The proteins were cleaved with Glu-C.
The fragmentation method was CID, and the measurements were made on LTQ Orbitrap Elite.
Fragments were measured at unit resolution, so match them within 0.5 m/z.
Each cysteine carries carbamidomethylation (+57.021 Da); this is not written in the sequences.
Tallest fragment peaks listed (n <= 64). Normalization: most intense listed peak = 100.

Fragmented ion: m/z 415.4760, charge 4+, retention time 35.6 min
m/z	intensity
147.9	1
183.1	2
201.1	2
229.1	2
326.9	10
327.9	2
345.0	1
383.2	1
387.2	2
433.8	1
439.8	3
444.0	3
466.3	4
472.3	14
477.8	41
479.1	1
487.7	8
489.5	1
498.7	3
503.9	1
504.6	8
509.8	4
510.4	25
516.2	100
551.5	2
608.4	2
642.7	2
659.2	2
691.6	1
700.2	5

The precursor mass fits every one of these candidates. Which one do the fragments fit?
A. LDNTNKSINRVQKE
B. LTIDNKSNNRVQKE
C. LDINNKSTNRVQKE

The answer is LDNTNKSINRVQKE, option A. b and y ions matched in the spectrum: 12 for A, 10 for B and 9 for C.

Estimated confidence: 0.99
Assignments: 229.1 -> b2, 477.8 -> y12+++, 487.7 -> y8++, 510.4 -> y13-NH3+++ or y13-H2O+++, 516.2 -> y13+++, 659.2 -> y5